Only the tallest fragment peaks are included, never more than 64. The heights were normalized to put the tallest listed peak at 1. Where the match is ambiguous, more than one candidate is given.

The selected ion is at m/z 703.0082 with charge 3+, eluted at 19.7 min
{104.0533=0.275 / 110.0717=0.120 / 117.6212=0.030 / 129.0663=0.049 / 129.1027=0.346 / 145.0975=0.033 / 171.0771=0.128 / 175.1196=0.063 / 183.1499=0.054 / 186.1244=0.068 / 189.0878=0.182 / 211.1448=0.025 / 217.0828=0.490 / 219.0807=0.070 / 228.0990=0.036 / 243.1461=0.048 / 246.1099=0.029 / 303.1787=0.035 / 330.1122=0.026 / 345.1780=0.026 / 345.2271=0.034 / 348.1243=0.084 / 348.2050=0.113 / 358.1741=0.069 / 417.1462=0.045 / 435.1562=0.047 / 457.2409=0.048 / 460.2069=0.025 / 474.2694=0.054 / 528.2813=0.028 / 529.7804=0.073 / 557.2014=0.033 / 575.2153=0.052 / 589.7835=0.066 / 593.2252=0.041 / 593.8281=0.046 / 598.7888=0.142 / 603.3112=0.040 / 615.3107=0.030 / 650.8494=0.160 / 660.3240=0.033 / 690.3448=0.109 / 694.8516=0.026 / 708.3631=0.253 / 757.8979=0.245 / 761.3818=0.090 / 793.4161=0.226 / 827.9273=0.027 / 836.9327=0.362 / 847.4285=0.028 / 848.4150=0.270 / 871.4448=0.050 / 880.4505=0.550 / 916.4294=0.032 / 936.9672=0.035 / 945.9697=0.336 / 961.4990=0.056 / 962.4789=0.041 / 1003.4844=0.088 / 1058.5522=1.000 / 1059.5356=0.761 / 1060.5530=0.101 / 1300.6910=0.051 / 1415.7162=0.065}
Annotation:
mz,ion
175.1196,y1
345.2271,y3
474.2694,y4
603.3112,y5
690.3448,y6
761.3818,y7
848.4150,y8
961.4990,y9
1058.5522,y10
529.7804,y10 2+
593.8281,y11 2+
1300.6910,y13
650.8494,y13 2+
1415.7162,y14
708.3631,y14 2+
757.8979,y15 2+
793.4161,y16 2+
836.9327,y17 2+
880.4505,y18 2+
945.9697,y19 2+
1003.4844,y20 2+
217.0828,b2
348.1243,b3
435.1562,b4
593.2252,b6
457.2409,y4-NH3
827.9273,y17-H2O 2+
871.4448,y18-H2O 2+
936.9672,y19-H2O 2+
330.1122,b3-H2O
417.1462,b4-H2O
575.2153,b6-H2O
189.0878,a2
183.1499,internal PI-CO
186.1244,internal GK
211.1448,internal PI
219.0807,internal MS
228.0990,internal SSA-H2O
243.1461,internal GGK
246.1099,internal SSA
345.1780,internal SSAV
358.1741,internal DGGK
104.0533,Imm-M
Possible peptides:
1. TDMSSAVDGGKPISASEEAVR, secure, 99%
Chemical formula: C85H143N25O35S; Precursor error: +6.1 ppm; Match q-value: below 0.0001; Protein match: Methyl-accepting chemotaxis protein (DVU_1884, Q72AV6); Residues: 240-260; Order taken from the database: A19-V20

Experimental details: Species listed for the study: Nitratidesulfovibrio vulgaris str. Hildenborough and Methanococcus maripaludis S2. The sample: material: whole cells; medium: CCMA medium, anaerobic, 37 °C; time: stationary phase. Digested with trypsin. Spectra from Orbitrap Exploris 480, fragmentation method HCD.